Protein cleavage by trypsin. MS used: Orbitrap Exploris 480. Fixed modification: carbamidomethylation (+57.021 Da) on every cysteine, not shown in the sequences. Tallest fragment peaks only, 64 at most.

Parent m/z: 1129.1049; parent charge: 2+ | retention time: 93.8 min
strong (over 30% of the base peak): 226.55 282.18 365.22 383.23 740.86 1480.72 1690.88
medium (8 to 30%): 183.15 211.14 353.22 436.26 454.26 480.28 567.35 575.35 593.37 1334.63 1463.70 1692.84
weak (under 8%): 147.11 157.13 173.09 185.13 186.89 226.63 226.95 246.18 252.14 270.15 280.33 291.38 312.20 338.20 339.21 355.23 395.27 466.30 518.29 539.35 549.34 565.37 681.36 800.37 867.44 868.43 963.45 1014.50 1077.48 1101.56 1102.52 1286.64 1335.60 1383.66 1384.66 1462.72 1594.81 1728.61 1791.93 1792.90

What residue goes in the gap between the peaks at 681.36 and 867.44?
Delta = 186.08; match: tryptophan (W) (residue mass 186.08).

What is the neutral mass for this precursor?
From (m/z − 1.00728) × 2 we get 2256.195 Da.

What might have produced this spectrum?
AIPLATPVPPANTFWYNSAVK, 0.99

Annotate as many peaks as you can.
147.11 [y1]; 246.18 [y2]; 518.29 [y5]; 681.36 [y6]; 867.44 [y7]; 1014.50 [y8]; 1690.88 [y15]; 1791.93 [y16]; 185.13 [b2]; 282.18 [b3]; 395.27 [b4]; 466.30 [b5]; 567.35 [b6]; 549.34 [b6-H2O]; 157.13 [a2]; 539.35 [a6]; 252.14 [ATP-H2O internal]; 270.15 [ATP internal]; 365.22 [VPPA internal]; 383.23 [PLAT internal]; 480.28 [PLATP internal]

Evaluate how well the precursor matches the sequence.
Computed m/z 1129.1044, giving +0.4 ppm error.

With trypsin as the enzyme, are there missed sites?
None.

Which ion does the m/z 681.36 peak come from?
The peak at m/z 681.36 belongs to y6, i.e. the last 6 residues (YNSAVK), charge 1+.